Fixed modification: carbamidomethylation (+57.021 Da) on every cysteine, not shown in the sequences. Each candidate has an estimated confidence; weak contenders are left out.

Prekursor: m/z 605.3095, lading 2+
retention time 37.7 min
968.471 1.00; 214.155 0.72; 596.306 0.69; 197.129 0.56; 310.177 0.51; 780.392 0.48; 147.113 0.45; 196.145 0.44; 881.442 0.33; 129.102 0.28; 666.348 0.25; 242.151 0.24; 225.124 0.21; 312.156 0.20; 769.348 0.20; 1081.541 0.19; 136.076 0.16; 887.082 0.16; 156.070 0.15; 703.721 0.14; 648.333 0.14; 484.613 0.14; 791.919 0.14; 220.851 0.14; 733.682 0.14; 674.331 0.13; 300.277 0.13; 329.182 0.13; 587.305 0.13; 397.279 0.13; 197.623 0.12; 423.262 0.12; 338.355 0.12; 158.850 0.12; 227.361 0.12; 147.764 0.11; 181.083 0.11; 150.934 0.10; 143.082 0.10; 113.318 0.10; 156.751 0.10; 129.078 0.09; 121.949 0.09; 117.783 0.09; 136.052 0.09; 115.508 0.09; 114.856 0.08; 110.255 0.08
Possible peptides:
#1 QLSTNNELYK (confidence 99%)
Mass error: +0.6 ppm
Intensity explained: 58%
Bond coverage: 7 of 9
Organism: Plasmodium berghei
Measured neutral mass: 1208.604 Da
Order not fixed by the main ion series: Q1-L2, N6-E7
Marked peaks:
129.102 → y_1-H2O
136.076 → immonium Y
147.113 → y_1
214.155 → a_2
225.124 → b_2-NH3
242.151 → b_2
310.177 → y_2
312.156 → b_3-NH3
329.182 → b_3
423.262 → y_3
596.306 → precursor-H2O++
648.333 → y_5-H2O
666.348 → y_5
769.348 → b_7-H2O
780.392 → y_6
881.442 → y_7
968.471 → y_8

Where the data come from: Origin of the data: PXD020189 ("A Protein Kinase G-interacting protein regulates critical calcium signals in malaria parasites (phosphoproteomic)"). Sample from Plasmodium berghei ANKA. Sample conditions: strain: ANKA. The sample was digested using trypsin. Analysis was carried out on Orbitrap Fusion Lumos.